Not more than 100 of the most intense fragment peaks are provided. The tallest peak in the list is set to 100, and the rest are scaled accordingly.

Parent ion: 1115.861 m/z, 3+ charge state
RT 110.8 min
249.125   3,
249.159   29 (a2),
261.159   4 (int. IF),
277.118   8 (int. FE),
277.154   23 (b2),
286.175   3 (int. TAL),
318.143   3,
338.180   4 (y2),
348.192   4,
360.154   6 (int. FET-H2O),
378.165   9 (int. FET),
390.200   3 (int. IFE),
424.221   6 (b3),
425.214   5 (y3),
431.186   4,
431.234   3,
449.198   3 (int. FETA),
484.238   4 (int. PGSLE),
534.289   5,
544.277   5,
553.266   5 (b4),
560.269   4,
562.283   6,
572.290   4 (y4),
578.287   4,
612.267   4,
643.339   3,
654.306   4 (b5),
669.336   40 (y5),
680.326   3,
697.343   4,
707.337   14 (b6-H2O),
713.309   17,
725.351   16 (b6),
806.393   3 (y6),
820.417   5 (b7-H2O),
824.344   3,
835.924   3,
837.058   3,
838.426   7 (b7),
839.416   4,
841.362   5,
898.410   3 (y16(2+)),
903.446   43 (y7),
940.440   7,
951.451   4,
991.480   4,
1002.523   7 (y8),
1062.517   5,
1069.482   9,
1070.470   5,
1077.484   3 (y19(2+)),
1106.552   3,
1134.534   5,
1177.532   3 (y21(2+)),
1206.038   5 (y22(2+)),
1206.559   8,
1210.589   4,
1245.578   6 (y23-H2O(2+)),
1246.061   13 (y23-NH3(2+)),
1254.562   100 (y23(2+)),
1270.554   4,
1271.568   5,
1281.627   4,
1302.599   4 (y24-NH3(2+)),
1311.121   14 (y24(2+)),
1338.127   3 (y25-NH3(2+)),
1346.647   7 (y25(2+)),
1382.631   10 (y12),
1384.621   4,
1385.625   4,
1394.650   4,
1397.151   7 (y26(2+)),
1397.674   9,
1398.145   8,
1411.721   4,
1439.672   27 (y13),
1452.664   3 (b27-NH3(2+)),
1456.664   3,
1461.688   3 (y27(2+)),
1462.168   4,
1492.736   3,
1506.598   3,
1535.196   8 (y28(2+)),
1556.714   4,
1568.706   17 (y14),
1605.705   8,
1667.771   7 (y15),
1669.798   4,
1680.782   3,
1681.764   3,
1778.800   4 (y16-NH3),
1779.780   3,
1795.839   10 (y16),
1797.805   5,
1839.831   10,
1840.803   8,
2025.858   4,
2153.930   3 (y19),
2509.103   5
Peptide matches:
* YIFETALPGSLENDQVEGPN[Ammonia-loss]GEVPHPFSYR 65%
Precursor neutral mass: 3344.561 Da

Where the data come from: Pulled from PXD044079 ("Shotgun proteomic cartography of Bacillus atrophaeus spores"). Sample origin: Bacillus atrophaeus ATCC 9372. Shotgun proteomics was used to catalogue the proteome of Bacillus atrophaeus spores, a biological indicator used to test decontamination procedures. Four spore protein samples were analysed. The sample: strain: ATCC 9372; material: spores; extract: SDS-PAGE single band, trypsin digest. Enzyme: trypsin. Spectrometer: Q Exactive HF.